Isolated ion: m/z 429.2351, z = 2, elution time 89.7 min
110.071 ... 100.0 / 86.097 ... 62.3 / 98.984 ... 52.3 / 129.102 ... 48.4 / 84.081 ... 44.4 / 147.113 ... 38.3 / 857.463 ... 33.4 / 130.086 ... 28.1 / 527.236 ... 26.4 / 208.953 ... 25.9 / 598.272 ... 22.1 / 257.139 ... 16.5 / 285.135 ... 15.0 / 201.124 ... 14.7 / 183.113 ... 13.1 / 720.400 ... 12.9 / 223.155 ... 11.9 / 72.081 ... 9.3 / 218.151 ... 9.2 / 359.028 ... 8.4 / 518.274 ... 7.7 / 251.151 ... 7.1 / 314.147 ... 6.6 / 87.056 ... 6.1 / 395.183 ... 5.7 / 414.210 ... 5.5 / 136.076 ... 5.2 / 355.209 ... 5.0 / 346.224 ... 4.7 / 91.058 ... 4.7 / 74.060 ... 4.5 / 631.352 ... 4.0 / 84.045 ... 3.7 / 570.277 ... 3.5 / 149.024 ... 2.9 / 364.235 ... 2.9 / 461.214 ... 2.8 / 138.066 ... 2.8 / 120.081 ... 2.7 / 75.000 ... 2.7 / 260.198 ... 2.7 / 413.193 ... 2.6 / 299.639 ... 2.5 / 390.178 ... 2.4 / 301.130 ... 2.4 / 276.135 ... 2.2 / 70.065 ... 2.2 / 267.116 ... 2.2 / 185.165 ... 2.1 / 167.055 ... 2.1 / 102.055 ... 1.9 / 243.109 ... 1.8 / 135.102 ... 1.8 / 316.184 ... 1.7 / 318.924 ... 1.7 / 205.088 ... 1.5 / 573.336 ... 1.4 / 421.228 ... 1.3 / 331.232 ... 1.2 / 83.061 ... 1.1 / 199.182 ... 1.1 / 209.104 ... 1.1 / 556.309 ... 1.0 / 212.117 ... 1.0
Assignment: HFQNALK
Probability: 0.99
Formula: C39H60N12O10; Intensity explained: 68%; Bond coverage: 6 of 6; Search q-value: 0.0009; Order taken from the database: none
Assigned peaks: immonium Q-NH3 = 84.045; immonium K-NH3 = 84.081; immonium L/I = 86.097; immonium N = 87.056; immonium H = 110.071; immonium F = 120.081; y1-H2O = 129.102; y1-NH3 = 130.086; y1 = 147.113; int(QN) = 243.109; a2 = 257.139; y2 = 260.198; int(FQ) = 276.135; b2 = 285.135; b5++ = 299.639; int(QNA) = 314.147; y3 = 331.232; int(FQN) = 390.178; b3-H2O = 395.183; b3 = 413.193; int(FQNA) = 461.214; b4 = 527.236; y5-NH3 = 556.309; a5 = 570.277; y5 = 573.336; b5 = 598.272; y6 = 720.400; precursor = 857.463

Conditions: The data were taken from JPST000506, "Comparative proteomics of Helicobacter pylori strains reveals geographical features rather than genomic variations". Sample details: organism: Helicobacter pylori. Protease used: trypsin.